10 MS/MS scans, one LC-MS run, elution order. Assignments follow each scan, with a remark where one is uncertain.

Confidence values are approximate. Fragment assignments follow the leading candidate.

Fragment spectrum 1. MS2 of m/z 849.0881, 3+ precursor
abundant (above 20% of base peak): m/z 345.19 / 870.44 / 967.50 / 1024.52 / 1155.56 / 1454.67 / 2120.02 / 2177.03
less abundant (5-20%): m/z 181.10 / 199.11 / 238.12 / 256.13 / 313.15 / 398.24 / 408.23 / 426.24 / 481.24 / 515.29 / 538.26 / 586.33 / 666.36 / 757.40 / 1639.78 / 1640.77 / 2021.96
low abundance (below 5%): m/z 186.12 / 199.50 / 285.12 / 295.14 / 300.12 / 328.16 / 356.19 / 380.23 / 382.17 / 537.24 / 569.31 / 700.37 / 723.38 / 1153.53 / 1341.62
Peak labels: y3 at 345.19, y5 at 515.29, y6 at 586.33, y7 at 700.37, y8 at 757.40, y9 at 870.44, y10 at 967.50, y11 at 1024.52, y12 at 1155.56, y14 at 1341.62, y15 at 1454.67, y17 at 1639.78, y22 at 2120.02, y23 at 2177.03, b5 at 426.24, y3-17 at 328.16, y6-17 at 569.31, b5-18 at 408.23, a5 at 398.24, internal-PT-18 at 181.10, internal-GK at 186.12, internal-PT at 199.11, internal-GPT-18 at 238.12, internal-GPT at 256.13, internal-P[Oxidation]GN at 285.12, internal-P[Oxidation]GE at 300.12, internal-GPTG at 313.15, internal-GKP[Oxidation]G at 356.19, internal-PP[Oxidation]GN at 382.17, internal-PP[Oxidation]GNV at 481.24, internal-PP[Oxidation]GNVG at 538.26
Candidates, best first:
#1 IGPTGPP[Oxidation]GNVGKP[Oxidation]GEMGPP[Oxidation]GNAGLP[Oxidation]GR, probability 70%

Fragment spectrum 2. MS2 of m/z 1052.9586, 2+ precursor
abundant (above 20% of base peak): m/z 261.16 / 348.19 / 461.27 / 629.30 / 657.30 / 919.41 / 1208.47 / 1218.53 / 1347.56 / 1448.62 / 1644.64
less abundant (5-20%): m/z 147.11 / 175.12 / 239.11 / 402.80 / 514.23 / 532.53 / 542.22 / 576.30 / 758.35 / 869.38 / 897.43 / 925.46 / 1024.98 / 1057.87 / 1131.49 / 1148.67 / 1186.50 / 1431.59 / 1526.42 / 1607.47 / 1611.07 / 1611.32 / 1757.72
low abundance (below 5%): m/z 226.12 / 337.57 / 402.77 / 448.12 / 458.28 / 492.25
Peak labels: y1 at 147.11, y2 at 261.16, y3 at 348.19, y4 at 461.27, y5 at 576.30, y8 at 897.43, y10 at 1131.49, y11 at 1218.53, y12 at 1347.56, y13 at 1448.62, b6 at 657.30, b7 at 758.35, b11 at 1208.47, b15 at 1644.64, b16 at 1757.72, y13-17 at 1431.59, b8-18 at 869.38, a6 at 629.30, internal-HT at 239.11
Candidates, best first:
#1 GLYGEHTESPDGTYDISNK, carrying a sodium ion in place of a proton (+21.982 Da) at an undetermined site, probability 90%

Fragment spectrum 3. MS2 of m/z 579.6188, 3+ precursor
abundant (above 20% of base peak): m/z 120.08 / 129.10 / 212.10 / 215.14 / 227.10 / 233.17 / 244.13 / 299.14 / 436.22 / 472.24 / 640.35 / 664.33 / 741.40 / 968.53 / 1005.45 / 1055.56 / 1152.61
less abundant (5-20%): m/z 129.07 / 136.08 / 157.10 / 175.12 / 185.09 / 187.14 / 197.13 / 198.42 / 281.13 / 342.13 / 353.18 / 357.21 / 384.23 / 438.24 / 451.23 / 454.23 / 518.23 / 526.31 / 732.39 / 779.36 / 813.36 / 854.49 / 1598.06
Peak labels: nothing assigned
Candidates, best first: unidentified

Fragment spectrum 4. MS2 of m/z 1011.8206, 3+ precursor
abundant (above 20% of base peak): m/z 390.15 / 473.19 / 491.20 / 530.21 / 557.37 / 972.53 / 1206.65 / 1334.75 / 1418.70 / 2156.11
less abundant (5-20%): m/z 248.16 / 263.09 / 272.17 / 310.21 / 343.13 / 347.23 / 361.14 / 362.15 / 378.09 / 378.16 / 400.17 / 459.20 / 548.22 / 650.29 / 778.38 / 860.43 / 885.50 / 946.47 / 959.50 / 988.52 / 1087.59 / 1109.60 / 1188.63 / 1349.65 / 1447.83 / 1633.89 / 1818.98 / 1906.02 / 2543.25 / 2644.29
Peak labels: y2 at 248.16, y3 at 347.23, y5 at 557.37, y8 at 885.50, y9 at 972.53, y10 at 1109.60, y11 at 1206.65, y12 at 1334.75, y13 at 1447.83, y14 at 1633.89, y16 at 1818.98, y17 at 1906.02, y19 at 2156.11, y23 at 2543.25, y24 at 2644.29, b3 at 390.15, b4 at 491.20, b5 at 548.22, y11-18 at 1188.63, b4-18 at 473.19, b5-18 at 530.21, a2 at 263.09, a3 at 362.15, internal-PIV at 310.21, internal-TGSD at 361.14, internal-SGQW at 459.20, internal-PHSAQE at 650.29
Candidates, best first:
#1 C[Pyro-carbamidomethyl]FVTGSDQSYSGQWIKPHSAQEPIVTK, probability 70%

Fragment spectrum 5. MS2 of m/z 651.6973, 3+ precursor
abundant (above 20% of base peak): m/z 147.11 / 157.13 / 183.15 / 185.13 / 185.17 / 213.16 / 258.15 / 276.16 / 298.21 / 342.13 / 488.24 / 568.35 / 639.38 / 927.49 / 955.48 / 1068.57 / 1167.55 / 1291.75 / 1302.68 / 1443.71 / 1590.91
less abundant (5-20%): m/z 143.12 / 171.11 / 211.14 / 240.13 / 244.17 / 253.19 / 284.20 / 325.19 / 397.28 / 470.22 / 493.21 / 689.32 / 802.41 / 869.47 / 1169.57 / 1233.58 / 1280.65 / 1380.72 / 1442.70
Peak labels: y1 at 147.11, y2 at 276.16, y4 at 488.24, y13 at 1442.70, b2 at 185.13, b3 at 298.21, b4 at 397.28, b11^2 at 568.35, y2-18 at 258.15, y4-18 at 470.22, y8-18 at 955.48, a2 at 157.13, internal-LP-28 at 183.15, internal-IV-28 at 185.17, internal-LP at 211.14, internal-IV at 213.16, internal-PDE at 342.13, y13 iso1 at 1443.71
Candidates, best first:
#1 ALIVLPLSGDRDTIPDEK as its M+1 isotope, probability 90%
Molecular formula: C86H146N22O29; Monoisotopic mass: 1951.0626 Da; Cleavages seen: 8 of 17

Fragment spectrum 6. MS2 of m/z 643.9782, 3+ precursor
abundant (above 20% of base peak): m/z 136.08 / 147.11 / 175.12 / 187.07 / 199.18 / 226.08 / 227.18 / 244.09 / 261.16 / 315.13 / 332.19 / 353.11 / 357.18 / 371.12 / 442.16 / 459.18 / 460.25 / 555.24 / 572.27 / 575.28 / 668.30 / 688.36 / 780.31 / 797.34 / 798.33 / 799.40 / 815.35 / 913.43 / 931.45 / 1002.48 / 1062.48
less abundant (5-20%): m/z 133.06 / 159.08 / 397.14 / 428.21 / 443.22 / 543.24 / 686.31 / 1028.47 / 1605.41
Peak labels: y1 at 147.11, y2 at 261.16, y3 at 332.19, y4 at 460.25, y5 at 575.28, y6 at 688.36, y8 at 931.45, y9 at 1002.48, b4 at 459.18, b5 at 572.27, b6 at 686.31, b7 at 815.35, y4-17 at 443.22, y7-17 at 799.40, y8-18 at 913.43, b3-17 at 371.12, b4-17 at 442.16, b5-17 at 555.24, b6-18 at 668.30, b7-18 at 797.34, b7-17 at 798.33, internal-DA-28 at 159.08, internal-DA at 187.07, internal-NE-18 at 226.08, internal-NE at 244.09, internal-ADQ at 315.13, internal-INE at 357.18, internal-AINE at 428.21
Candidates, best first:
#1 [Carbamidomethyl]-QSDAINELADQLDQANK, probability 55%

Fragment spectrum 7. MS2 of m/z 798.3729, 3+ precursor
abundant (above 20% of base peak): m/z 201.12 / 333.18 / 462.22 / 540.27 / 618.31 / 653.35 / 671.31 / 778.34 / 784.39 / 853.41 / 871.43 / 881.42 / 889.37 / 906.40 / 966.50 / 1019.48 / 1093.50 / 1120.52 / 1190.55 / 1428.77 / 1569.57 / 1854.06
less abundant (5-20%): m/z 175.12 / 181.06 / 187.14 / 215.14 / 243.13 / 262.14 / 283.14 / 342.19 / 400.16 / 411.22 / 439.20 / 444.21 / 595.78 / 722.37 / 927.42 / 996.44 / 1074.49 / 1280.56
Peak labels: y2 at 262.14, y3 at 333.18, y4 at 462.22, y6 at 618.31, y7 at 778.34, y8 at 906.40, y9 at 1019.48, y10 at 1120.52, y11 at 1280.56, b3 at 342.19, b6 at 671.31, b7 at 784.39, b8 at 871.43, y4-18 at 444.21, y8-17 at 889.37, y19-17^2 at 1074.49, b8-18 at 853.41, b9-18 at 966.50, internal-TI-28 at 187.14, internal-LS at 201.12, internal-TI at 215.14, internal-EL at 243.13, internal-PIAE at 411.22, internal-PIAEE at 540.27, internal-PIAEEL at 653.35
Candidates, best first:
#1 MPIAEELSIEC[Carbamidomethyl]TIQC[Carbamidomethyl]GVEADK, probability 99%
Molecular formula: C99H165N25O37S3; Monoisotopic mass: 2392.0960 Da; Mass error: +0.3 ppm; Cleavages seen: 13 of 20

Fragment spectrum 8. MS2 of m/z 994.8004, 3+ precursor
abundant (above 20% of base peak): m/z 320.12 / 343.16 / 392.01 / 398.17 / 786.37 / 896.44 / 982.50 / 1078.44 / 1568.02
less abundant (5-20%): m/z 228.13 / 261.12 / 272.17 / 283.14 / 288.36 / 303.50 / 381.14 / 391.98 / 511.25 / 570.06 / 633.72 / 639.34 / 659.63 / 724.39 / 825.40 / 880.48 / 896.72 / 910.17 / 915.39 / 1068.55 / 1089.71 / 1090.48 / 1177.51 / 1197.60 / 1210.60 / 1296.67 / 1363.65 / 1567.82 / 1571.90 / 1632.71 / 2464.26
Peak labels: y2 at 272.17, y5 at 639.34, y7 at 825.40, y8 at 896.44, b2 at 228.13, b3 at 343.16
Candidates, best first:
#1 LNDYPYLGSYDELDN[Deamidated]TLVAADVMHPR, probability 50%
#2 LNDYPYLGSYDELDNTLVAADVMHPR as its M+1 isotope, probability 5%
A deamidated peptide is hard to tell from a heavier isotope of the unmodified one.

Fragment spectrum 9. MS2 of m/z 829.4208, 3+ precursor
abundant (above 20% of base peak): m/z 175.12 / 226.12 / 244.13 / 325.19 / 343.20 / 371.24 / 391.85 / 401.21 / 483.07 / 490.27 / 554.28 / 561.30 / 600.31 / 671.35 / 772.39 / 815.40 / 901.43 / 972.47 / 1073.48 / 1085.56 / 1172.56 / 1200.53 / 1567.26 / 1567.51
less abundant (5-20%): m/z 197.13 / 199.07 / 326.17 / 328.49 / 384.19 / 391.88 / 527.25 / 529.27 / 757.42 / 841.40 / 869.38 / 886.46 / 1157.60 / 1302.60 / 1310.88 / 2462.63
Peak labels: y1 at 175.12, y3 at 401.21, y4 at 529.27, y5 at 600.31, y6 at 671.35, y7 at 772.39, y8 at 901.43, y9 at 972.47, y10 at 1085.56, b2 at 244.13, b3 at 343.20, b4 at 490.27, b5 at 561.30, b7 at 757.42, b8 at 886.46, y3-17 at 384.19, b2-18 at 226.12, b3-18 at 325.19, internal-PV at 197.13, internal-PVE at 326.17, internal-PVELD at 554.28
Candidates, best first:
#1 [Carbamidomethyl]-VSVFAPVELDSEALAETAAQPER, probability 75%

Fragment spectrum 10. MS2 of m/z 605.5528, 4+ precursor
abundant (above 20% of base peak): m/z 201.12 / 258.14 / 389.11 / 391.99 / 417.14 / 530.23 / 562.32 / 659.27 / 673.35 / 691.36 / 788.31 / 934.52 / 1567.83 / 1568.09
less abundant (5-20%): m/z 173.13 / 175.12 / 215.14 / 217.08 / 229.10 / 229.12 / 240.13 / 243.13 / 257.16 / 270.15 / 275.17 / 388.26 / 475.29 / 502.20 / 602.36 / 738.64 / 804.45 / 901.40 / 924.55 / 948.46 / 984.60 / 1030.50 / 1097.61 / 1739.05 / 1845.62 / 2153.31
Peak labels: y2 at 275.17, y3 at 388.26, y4 at 475.29, y5 at 562.32, y6 at 691.36, y7 at 804.45, b4 at 417.14, b5 at 530.23, b6 at 659.27, b7 at 788.31, b8 at 901.40, y2-18 at 257.16, y2-17 at 258.14, y6-18 at 673.35, y9-18 at 1030.50, internal-SL-28 at 173.13, internal-SL at 201.12, internal-EI-28 at 215.14, internal-ES at 217.08, internal-VE at 229.12, internal-EI at 243.13
Candidates, best first:
#1 M[Oxidation]S[Dehydrated]AEIEELKKDVEDLESSLQK, probability 45%
#2 M[Oxidation]SAE[Dehydrated]IEELKKDVEDLESSLQK, probability 35%
Same sequence; the site is what is uncertain.

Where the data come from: This one is from Schistosoma mansoni. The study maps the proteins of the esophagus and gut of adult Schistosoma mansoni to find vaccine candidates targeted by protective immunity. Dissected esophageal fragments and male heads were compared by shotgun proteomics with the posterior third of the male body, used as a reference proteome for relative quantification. Sample details: material: esophageal fragment; time: adult, 45 days after mouse infection. enzyme=trypsin.